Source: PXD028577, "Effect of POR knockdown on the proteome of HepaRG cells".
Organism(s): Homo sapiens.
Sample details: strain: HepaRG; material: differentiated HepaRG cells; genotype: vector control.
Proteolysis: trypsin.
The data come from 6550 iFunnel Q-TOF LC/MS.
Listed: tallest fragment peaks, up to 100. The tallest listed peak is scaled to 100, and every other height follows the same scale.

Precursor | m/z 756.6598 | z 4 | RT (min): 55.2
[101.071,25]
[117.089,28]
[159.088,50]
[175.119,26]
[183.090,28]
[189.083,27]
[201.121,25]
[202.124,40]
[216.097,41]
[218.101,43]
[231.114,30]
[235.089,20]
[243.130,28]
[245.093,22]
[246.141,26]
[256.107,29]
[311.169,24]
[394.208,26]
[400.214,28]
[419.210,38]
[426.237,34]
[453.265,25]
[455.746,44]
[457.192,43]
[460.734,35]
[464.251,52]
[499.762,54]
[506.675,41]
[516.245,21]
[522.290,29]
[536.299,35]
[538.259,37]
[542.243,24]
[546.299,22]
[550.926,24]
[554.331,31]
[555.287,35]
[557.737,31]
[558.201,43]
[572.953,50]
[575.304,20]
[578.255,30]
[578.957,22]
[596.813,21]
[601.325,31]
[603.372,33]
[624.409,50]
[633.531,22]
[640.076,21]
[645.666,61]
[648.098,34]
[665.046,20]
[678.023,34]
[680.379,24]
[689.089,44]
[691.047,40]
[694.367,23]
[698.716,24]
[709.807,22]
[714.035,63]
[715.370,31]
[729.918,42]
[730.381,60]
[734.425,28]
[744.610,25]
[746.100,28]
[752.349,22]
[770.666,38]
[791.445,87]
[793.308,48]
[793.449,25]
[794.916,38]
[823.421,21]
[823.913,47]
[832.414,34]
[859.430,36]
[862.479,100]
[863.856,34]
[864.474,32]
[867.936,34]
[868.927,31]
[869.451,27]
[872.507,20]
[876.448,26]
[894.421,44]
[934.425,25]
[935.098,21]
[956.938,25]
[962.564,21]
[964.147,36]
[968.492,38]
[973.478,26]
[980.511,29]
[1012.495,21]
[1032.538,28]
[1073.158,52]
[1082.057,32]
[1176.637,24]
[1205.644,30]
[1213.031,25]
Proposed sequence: QEPFHVVTPLLESWALSQVAGMPVFLK
Confidence: fairly high
Close rivals: -
Mods: none
Molecular formula: C143H219N33O37S
Monoisotopic mass: 3022.5990 Da
Explained intensity: 20%
Bonds covered: 8 of 26
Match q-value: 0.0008
Protein match: Serine dehydratase-like (SDSL, Q96GA7)
Location: 11-37
Species: Homo sapiens
Order not fixed by the main ion series: Q1-V7, T8-W14, S17-V19, P23-K27
What each peak is:
mz,ion
101.071,a1
159.088,W immonium
419.210,b7 2+
460.734,b8-H2O 2+
603.372,y5
730.381,b13-H2O 2+
734.425,y6
791.445,y7
823.421,b14-H2O 2+
823.913,b14-NH3 2+
832.414,b14 2+
859.430,b15-NH3 2+
862.479,y8
867.936,b15 2+
1176.637,y11